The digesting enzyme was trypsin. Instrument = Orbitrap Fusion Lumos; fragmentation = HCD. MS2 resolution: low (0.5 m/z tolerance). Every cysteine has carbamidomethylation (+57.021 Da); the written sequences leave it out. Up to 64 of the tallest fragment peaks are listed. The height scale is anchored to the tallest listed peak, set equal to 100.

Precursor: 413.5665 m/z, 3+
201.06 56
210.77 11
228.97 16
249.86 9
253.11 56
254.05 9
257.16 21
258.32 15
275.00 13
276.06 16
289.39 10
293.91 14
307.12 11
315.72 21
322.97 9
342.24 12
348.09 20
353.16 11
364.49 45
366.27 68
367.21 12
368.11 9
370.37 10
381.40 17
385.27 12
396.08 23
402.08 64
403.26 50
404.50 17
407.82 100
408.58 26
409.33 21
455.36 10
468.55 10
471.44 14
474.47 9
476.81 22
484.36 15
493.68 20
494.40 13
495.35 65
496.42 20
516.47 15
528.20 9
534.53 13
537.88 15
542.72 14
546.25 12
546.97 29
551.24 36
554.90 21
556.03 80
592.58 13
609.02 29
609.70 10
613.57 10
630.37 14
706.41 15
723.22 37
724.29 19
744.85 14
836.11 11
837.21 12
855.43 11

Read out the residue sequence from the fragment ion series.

Precursor: m/z 413.5665; charge: 3+; neutral mass: 1237.678 Da.

Starting from water plus a proton (19.018), the y series reads from the C-terminus:
y2 275.00: +255.98 = possibly K/Q + K/Q
y4 516.47: +241.47 = possibly K/Q + L/I
y5 630.37: +113.90 = N
Delta (MH+ - last y): 608.31 = a stretch that the mass alone does not identify

The b ladder begins at 1.007 (a proton) and is read from the N-terminus:
b2 253.11: +252.10 = possibly D + H
b3 366.27: +113.16 = L/I
b4 495.35: +129.08 = E
b6 723.22: +227.87 = possibly D + L/I, or E + V, or M + P, or N + N

Across the two ladders, b 495.35 to the complement of y 630.37: 113.97 = N

Sequence with mass gaps: {252.10}LENN{241.47}{255.98}. L is written for L/I.

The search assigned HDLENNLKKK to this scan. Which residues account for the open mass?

252.10: HD, 252.086 by calculation
241.47: LK, 241.179 by calculation
255.98: KK, 256.190 by calculation
Its calculated mass is 1237.678 Da, and the precursor gives 1237.678.

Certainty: 0.99
Explained peaks: 253.11 b(2), 257.16 y(2)-H2O, 275.00 y(2), 315.72 y(5)++, 366.27 b(3), 367.21 b(3) M+1, 385.27 y(3)-H2O, 407.82 parent-H2O+++, 495.35 b(4), 496.42 b(4) M+1, 516.47 y(4), 546.97 b(9)++, 551.24 y(9)++, 630.37 y(5), 723.22 b(6), 724.29 b(6) M+1